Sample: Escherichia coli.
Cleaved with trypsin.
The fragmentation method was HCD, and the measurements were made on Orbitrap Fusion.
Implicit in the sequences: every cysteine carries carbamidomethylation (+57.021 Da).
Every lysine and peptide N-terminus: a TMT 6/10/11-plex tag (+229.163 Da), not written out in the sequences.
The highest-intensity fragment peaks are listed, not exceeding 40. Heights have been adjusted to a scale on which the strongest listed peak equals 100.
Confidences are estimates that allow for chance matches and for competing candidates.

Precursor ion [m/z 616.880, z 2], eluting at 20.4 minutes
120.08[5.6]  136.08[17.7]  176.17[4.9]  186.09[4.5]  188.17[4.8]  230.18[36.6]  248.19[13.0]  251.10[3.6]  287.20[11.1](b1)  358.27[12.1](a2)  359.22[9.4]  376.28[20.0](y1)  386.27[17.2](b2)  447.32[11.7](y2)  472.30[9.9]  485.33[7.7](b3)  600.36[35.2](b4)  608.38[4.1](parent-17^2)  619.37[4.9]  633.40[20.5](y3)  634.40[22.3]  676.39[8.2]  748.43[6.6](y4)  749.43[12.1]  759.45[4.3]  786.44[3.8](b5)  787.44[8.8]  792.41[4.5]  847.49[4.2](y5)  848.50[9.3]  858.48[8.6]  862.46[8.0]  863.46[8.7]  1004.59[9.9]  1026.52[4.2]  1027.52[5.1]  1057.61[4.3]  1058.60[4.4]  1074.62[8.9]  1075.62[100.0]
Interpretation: GVVDWAK [99%]
Modifications: only the fixed ones
Calculated monoisotopic mass: 1231.7331 Da
Share of listed intensity explained: 31%
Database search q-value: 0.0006
Taxon: Escherichia coli
Residues the ladder does not order: none